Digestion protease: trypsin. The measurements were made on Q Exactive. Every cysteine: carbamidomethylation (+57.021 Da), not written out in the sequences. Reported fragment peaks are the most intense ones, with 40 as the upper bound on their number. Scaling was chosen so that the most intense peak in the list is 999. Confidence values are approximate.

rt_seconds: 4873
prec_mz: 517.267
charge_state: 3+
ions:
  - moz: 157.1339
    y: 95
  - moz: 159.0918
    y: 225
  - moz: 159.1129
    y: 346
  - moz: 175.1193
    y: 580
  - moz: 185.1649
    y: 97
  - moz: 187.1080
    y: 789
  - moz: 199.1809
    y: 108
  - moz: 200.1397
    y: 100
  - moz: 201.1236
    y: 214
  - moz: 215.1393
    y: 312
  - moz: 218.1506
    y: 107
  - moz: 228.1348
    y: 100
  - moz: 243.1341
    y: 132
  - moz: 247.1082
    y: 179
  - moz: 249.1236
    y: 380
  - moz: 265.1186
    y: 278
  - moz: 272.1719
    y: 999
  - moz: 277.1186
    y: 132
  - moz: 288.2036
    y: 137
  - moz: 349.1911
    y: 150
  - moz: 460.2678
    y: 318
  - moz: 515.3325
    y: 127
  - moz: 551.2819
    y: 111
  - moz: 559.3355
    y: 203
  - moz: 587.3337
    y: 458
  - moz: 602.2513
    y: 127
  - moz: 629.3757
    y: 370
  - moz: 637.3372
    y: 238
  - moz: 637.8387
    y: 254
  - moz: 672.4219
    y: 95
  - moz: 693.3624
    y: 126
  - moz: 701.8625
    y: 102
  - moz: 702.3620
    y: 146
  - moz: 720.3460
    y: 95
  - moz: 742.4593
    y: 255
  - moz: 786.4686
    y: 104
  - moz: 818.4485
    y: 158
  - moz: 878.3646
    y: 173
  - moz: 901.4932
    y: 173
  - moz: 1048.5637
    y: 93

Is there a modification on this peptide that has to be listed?
Nope.

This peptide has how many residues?
12 residues in total.

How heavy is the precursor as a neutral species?
1548.779 Da, from (m/z − 1.00728) × 3.

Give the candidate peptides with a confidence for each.
FETDRNDLVWVR
Confidence: confident, 99%

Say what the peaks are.
175.1193 y1, 460.2678 y3, 559.3355 y4, 672.4219 y5, 901.4932 y7, 637.3372 y10++, 701.8625 y11++, 277.1186 b2, 878.3646 b7, 249.1236 a2, 159.0918 immonium W, 637.8387 y10++ M+1, 702.3620 y11++ M+1

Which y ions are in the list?
y1, y3, y4, y5, y7, y10 and y11.

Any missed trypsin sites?
Number missed: 1, directly after R5.

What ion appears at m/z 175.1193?
The signal at m/z 175.1193 corresponds to y1, namely the last residue (R), charge 1+.